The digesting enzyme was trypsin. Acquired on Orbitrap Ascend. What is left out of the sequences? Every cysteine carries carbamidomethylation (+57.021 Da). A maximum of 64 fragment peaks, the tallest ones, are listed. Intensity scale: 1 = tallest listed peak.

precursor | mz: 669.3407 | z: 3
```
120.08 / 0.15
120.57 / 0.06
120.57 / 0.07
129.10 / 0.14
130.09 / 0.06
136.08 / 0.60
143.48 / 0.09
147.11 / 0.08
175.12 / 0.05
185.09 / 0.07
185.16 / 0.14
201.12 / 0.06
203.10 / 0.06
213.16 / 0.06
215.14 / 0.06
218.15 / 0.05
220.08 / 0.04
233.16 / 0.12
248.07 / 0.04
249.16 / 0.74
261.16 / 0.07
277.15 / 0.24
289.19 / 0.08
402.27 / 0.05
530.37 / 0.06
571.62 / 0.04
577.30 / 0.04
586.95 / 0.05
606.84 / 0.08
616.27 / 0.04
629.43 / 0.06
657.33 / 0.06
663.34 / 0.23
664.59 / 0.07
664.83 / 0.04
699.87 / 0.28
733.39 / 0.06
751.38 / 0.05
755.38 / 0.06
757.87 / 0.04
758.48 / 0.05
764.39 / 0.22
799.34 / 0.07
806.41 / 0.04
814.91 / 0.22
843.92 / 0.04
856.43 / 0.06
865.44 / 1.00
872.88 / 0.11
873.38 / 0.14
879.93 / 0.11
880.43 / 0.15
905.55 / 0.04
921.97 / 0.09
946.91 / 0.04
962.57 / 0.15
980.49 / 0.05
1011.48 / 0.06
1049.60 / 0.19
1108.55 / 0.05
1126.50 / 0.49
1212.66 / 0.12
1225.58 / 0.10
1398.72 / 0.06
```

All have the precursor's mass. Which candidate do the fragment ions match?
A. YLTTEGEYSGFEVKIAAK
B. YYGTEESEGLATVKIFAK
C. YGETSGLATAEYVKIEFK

Candidate A.

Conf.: secure
Marked peaks: {"immonium F": 120.08, "y1-H2O": 129.10, "y1-NH3": 130.09, "immonium Y": 136.08, "y1": 147.11, "int. TT-H2O": 185.09, "y2-NH3": 201.12, "int. TT": 203.10, "int. LT": 215.14, "y2": 218.15, "a2": 249.16, "b2": 277.15, "y3": 289.19, "y4": 402.27, "y5": 530.37, "y11 2+": 606.84, "y6": 629.43, "prec-H2O 3+": 663.34, "y13 2+": 699.87, "y14-H2O 2+": 755.38, "y7": 758.48, "y14 2+": 764.39, "y15 2+": 814.91, "y16-H2O 2+": 856.43, "y16 2+": 865.44, "y8": 905.55, "y17 2+": 921.97, "y9": 962.57, "y10": 1049.60, "y11": 1212.66, "y13": 1398.72}